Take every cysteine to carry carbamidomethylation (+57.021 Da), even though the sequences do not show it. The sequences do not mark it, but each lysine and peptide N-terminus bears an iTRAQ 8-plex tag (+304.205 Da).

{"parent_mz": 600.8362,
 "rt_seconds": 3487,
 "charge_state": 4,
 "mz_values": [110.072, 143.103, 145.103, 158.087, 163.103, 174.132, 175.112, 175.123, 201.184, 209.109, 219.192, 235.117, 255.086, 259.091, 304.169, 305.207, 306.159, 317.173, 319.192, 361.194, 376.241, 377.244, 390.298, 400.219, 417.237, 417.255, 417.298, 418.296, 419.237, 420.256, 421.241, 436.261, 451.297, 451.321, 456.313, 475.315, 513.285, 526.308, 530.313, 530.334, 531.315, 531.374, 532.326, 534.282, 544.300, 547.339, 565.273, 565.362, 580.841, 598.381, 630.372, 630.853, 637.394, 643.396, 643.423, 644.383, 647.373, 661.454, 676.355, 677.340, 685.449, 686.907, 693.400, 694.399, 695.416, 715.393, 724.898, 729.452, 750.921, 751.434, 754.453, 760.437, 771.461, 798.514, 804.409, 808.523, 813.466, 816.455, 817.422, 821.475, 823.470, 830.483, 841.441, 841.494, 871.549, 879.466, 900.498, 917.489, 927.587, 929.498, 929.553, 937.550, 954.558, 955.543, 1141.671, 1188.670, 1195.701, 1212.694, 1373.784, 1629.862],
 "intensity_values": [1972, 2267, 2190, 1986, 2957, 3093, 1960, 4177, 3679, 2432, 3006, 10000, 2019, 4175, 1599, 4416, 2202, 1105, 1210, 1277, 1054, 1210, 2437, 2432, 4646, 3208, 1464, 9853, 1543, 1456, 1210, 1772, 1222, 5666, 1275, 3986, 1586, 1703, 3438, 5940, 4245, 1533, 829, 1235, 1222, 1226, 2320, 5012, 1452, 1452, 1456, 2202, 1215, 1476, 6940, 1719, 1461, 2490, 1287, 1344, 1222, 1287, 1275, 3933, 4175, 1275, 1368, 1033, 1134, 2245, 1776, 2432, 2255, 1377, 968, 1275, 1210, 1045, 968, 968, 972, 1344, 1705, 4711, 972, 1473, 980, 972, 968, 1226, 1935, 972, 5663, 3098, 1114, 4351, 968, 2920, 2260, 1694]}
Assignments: immonium H at 110.072; a1 at 390.298; y3-NH3 at 400.219; b1 at 418.296; internal LPHA at 419.237; y4 at 530.334; b2 at 565.362; y5 at 643.423; b9²⁺ at 686.907; b3 at 694.399; y12-NH3²⁺ at 715.393; b10²⁺ at 750.921; y6-NH3 at 754.453; y6 at 771.461; b4-H2O at 823.470; b12²⁺ at 879.466; y7 at 900.498; b5 at 954.558; y9 at 1141.671; b7 at 1188.670; y10 at 1212.694
Ranking:
#1 LFEFLPHAIQEQLLLER | 99%
Molecular formula: C106[13C]7H178N27[15N]O29
Precursor error: -15.1 ppm
Bond coverage: 11 of 16
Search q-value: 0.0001
Protein: Pyrophosphate--fructose 6-phosphate 1-phosphotransferase subunit beta (PFP-BETA, A0A445EL27)
Taxon: Arachis hypogaea
Residues whose order the peaks leave open: F4-L5, P6-H7, L14-R17

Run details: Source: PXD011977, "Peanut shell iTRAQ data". The sample analysed here came from Arachis hypogaea. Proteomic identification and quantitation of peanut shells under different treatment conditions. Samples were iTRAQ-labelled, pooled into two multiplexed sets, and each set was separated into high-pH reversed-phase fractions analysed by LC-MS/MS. Sample conditions: run type: fraction series; material: shell; extract: high-pH reversed-phase peptide fraction; itraq channels: mixed treatment conditions. The protease here was trypsin. Instrument = TripleTOF 5600.